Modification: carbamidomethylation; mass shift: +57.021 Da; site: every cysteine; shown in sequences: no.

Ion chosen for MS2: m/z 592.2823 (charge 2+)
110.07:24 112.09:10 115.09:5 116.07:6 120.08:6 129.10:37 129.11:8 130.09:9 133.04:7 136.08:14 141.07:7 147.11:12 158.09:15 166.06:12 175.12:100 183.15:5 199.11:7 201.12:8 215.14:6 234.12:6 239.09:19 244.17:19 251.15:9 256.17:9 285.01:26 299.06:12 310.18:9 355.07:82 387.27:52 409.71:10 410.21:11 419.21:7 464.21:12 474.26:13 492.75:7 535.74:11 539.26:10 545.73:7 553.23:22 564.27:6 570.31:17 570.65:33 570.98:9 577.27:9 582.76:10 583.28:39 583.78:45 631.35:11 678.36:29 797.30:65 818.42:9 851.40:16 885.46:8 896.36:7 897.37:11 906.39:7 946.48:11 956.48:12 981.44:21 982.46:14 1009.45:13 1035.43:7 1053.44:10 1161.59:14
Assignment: LSQSDEDVIR + a sodium ion in place of a proton (+21.982 Da) (site open), fairly confident
Taxon: Homo sapiens
Peaks accounted for:
112.09 imm R-NH3
158.09 y1-NH3+
175.12 y1+
201.12 b2+
387.27 y3+
535.74 y9++
553.23 b5+
583.28 precursor-H2O++
583.78 precursor-H2O++ isotope
631.35 y5+
797.30 b7+
896.36 b8+
1009.45 b9+
1053.44 y9-NH3+

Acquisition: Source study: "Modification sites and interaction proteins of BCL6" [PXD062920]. The sample under study is from Homo sapiens. BCL6 immunoprecipitation, gel band excision, in-gel trypsin digestion; LC-MS/MS on Orbitrap Fusion Lumos. The digest was prepared with trypsin. MS instrument: Orbitrap Fusion Lumos | fragmentation: HCD.